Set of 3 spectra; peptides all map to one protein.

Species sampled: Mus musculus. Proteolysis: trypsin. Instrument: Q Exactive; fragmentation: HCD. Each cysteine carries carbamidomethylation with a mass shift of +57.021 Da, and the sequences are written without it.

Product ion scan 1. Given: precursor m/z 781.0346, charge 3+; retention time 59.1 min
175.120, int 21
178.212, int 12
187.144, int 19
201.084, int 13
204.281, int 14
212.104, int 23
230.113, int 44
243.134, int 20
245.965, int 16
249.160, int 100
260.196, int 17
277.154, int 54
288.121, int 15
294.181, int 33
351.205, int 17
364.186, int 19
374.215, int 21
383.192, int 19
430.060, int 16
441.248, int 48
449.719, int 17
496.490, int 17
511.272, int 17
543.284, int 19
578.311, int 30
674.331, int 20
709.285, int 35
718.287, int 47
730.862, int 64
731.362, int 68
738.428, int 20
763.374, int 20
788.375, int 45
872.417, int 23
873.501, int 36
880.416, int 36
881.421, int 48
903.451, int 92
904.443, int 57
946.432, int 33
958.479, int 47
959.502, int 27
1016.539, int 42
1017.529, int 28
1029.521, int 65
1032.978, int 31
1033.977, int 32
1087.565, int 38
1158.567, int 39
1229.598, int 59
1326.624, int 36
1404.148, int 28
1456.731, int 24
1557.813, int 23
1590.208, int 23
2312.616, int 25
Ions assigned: y1 +R (175.12), y3 +AQ (374.22), y4 +H (511.27), y5 +Y (674.33), y6 +N (788.38), y8 +GL (958.48), y9 +A (1029.52), y10 +E (1158.57), y11 +A (1229.60), y13 +NL (1456.73), y16²⁺ +SDT (880.42), y19²⁺ +SSM (1032.98), b2 +LY (277.15), b3 +S (364.19), a2 (249.16)
Best hit: LYSSMSDTNLAEAGLNYHAQR
Probability correct: 99%
Other contenders: -

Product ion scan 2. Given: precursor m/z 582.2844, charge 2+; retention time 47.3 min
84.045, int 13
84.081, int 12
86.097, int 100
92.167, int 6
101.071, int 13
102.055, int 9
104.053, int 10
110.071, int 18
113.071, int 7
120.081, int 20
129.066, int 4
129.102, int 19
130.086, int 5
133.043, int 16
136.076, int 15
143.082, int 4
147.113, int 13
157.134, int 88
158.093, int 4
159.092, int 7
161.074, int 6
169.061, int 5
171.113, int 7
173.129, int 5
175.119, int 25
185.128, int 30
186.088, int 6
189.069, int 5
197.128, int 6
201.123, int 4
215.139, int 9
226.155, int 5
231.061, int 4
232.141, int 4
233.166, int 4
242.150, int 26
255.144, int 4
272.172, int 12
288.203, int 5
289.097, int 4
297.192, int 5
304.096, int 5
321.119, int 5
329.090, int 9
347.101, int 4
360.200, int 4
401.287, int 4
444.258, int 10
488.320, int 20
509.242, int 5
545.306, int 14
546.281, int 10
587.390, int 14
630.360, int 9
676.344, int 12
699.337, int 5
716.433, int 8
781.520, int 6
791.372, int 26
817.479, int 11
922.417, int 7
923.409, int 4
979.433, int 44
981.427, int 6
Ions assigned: y1 +R (175.12), y2 +P (272.17), y4 +TA (444.26), y5 +T (545.31), y6 +M (676.34), y7 +D (791.37), y8 +M (922.42), y9 +G (979.43), b2 +AL (185.13), b3 +G (242.15), y1-NH3 (158.09), y2-NH3 (255.14), a2 (157.13), int. GM-CO (161.07), int. LG (171.11), int. GM (189.07), int. GMD (304.10), immonium L/I (86.10), immonium M (104.05)
Best hit: ALGMDMTTAPR
Probability correct: 99%
Other contenders: -

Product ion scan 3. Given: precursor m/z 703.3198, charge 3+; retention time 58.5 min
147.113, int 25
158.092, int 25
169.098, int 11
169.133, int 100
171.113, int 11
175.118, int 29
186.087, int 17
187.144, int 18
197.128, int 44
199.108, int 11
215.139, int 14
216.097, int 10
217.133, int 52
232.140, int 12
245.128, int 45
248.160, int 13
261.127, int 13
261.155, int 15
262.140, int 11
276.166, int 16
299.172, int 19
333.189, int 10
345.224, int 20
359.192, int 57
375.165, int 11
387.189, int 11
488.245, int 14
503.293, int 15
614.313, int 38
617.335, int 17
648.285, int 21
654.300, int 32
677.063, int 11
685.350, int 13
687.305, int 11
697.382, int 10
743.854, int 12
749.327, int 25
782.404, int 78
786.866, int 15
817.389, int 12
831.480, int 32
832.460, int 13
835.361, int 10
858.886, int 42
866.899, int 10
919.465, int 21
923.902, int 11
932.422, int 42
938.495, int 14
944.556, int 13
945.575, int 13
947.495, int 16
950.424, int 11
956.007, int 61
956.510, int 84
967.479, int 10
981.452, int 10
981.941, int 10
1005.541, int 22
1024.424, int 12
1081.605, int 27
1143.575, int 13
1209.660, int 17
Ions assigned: y1 +K (147.11), y2 +D (262.14), y3 +P (359.19), y6 +PSA (614.31), y7 +A (685.35), y8 +P (782.40), y9 +H (919.47), y15²⁺ (786.87), y17²⁺ +GS (858.89), y18²⁺ +F (932.42), y19³⁺ +P (654.30), b2 +FP (245.13), b10-H2O (1024.42), a2 (217.13)
Best hit: FPFGSSCTGTFHPAPSAPDK
Probability correct: 99%
Other contenders: -

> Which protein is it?
Protein bassoon (Bsn, O88737).